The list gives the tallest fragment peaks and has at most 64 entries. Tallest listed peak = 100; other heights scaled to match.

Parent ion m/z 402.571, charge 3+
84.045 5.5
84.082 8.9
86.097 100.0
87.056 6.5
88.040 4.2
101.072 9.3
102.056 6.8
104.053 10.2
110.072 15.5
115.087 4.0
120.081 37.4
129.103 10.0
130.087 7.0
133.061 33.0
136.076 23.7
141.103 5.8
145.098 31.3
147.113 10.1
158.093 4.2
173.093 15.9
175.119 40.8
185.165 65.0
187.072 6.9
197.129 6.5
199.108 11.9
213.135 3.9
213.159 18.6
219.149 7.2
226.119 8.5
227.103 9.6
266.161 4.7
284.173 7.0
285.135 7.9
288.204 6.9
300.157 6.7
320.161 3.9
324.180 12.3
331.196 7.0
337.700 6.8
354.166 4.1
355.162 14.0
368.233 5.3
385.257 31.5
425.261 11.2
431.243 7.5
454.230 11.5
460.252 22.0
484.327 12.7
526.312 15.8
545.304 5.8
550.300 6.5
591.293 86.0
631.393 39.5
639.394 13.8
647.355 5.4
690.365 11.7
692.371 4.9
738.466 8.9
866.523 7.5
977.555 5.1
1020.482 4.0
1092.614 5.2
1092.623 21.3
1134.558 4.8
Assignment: IPEQVLTHLR
Confidence: very high
Theoretical neutral mass: 1204.6928 Da; Matched intensity: 30%; Backbone bonds with an ion: 8 of 9; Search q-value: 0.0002; Protein's organism: Sordaria macrospora; Neutral mass: 1204.691 Da; Residues the ladder does not order: P2-E3
Assignments:
175.119,y1 +R
288.204,y2 +L
425.261,y3 +H
213.135,y3(2+)
526.312,y4 +T
639.394,y5 +L
738.466,y6 +V
866.523,y7 +Q
1092.614,y9 +PE
158.093,y1-NH3
977.555,y8-H2O
355.162,internal PEQ
454.230,internal PEQV
84.045,Imm-E-H2O
86.097,Imm-L/I
101.072,Imm-Q
102.056,Imm-E
110.072,Imm-H

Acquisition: The sample originates from Sordaria macrospora. Experimental condition: material: mycelium; medium: Sordaria Westergaard's medium with 50 nM biotin and 40 mg/L arginine; time: 4 days growth; treatment: biotin boost 10 µM, 30 min; extract: biotin affinity purification (Strep-Tactin). Enzyme used for proteolysis: trypsin. Mass spectrometer used: Q Exactive HF. Fragments with a clear isotope pattern were recalculated as singly charged ions.